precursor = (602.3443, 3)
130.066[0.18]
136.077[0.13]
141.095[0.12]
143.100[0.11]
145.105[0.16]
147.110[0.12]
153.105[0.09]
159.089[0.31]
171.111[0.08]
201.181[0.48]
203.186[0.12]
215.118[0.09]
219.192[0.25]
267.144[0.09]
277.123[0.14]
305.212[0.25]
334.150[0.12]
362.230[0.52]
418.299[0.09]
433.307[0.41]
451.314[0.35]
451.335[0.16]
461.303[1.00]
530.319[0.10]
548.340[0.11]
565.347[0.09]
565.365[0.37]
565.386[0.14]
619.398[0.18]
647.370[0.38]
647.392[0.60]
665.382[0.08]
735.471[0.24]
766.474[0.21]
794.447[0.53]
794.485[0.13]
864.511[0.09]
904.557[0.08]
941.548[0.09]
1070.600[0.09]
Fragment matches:
451.314	y1
565.365	y2
735.471	y4
864.511	y5
362.230	b1
461.303	b2
647.392	b3
794.447	b4
548.340	y2-NH3
433.307	a2
619.398	a3
171.111	internal GL
159.089	imm W
305.212	tag ion
Best match: [iTRAQ8plex]-GVWFFEGLNK[iTRAQ8plex]
Match confidence: very strong
PTMs: an iTRAQ 8-plex tag on the N-terminus and an iTRAQ 8-plex tag on K10 | Formula: C73[13C]14H129N19[15N]2O20 | Mass error: -1.2 ppm | Bonds covered: 8 of 9 | Source protein: Alpha/beta hydrolase fold-3 domain-containing protein (Ahy_B05g078600, A0A444Z7K0) | Precursor neutral mass: 1804.011 Da | Stretches of unproven order: G7-L8

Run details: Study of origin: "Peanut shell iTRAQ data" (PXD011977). The sample is from Arachis hypogaea. Experimental condition: run type: fraction series; material: shell; extract: high-pH reversed-phase peptide fraction; itraq channels: mixed treatment conditions. The digestion used trypsin. Instrument for these spectra: TripleTOF 5600.